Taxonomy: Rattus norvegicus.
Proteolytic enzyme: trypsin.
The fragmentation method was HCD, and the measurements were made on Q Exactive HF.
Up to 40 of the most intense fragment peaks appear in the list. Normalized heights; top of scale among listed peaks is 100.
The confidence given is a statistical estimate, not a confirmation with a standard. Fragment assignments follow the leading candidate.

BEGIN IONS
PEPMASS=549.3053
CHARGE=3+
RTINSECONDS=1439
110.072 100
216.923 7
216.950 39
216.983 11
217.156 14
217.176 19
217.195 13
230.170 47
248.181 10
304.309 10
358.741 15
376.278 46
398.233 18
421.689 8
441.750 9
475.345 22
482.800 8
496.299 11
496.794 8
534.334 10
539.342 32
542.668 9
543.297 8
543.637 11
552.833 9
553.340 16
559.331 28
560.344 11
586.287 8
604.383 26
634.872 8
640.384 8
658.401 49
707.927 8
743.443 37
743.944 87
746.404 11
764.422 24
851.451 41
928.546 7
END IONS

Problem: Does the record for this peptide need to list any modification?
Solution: Yes, it bears a TMT 6/10/11-plex tag on the N-terminus, carbamidomethylation on C7 and a TMT 6/10/11-plex tag on K10.

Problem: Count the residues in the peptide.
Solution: Its length is 10 residues.

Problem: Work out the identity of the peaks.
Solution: y1 +K(+229.16) = 376.278 | y2 +V = 475.345 | y4 +C(+57.02)E = 764.422 | y5 +S = 851.451 | b3 +(+229.16)-ELS = 559.331 | b4 +V = 658.401 | b5++ +H = 398.233 | b6++ +S = 441.750 | b8++ +C(+57.02)E = 586.287 | y4-H2O = 746.404 | b4-H2O = 640.384 | precursor-NH3+++ = 543.637 | H immonium = 110.072 | intact tag = 230.170

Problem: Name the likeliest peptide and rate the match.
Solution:
1. (+229.16)-ELSVHSC(+57.02)EVK(+229.16) - near certain

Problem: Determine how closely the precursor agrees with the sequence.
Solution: Theoretical m/z = 549.3043, thus error = +1.8 ppm.

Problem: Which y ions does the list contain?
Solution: y1, y2, y4 and y5.